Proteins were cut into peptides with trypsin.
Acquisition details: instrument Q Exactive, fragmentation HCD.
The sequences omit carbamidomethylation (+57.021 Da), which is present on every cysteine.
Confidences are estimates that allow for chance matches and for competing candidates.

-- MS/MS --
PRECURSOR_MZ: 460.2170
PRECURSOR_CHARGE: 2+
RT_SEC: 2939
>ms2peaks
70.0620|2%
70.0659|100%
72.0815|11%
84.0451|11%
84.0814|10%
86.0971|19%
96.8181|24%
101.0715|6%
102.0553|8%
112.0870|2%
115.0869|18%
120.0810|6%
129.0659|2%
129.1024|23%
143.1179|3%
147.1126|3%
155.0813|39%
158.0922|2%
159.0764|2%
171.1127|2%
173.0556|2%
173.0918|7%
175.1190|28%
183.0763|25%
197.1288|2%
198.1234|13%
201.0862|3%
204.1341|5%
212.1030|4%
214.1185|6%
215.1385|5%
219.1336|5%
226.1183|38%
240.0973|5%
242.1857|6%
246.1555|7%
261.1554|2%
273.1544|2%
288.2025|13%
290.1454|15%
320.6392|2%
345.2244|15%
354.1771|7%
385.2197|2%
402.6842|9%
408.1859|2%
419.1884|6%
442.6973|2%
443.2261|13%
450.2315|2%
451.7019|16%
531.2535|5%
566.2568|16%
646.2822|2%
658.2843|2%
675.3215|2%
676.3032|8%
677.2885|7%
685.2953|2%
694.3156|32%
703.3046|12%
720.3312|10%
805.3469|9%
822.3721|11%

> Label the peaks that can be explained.
70.07 = P immonium, 226.12 = b2, 694.32 = y5, 175.12 = y1, 451.70 = precursor-NH3++, 566.26 = y4, 290.15 = y2, 198.12 = a2, 822.37 = y6, 84.05 = E-H2O immonium, 805.35 = y6-NH3, 402.68 = y6-H2O++, 102.06 = E immonium, 676.30 = y5-H2O, 677.29 = y5-NH3, 354.18 = b3, 120.08 = F immonium, 101.07 = Q immonium, 419.19 = y3, 158.09 = y1-NH3, 112.09 = R-NH3 immonium

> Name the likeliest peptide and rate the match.
PQQFEDR [99%]

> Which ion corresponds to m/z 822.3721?
The signal at m/z 822.3721 is annotated y6: the last 6 residues (QQFEDR), charge 1+.

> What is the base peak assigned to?
You are looking at P immonium at m/z 70.0659, which corresponds to the immonium ion of proline.

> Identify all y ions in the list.
y1, y2, y3, y4, y5 and y6.

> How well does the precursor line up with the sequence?
The calculated m/z is 460.2170, so the error is -0.1 ppm.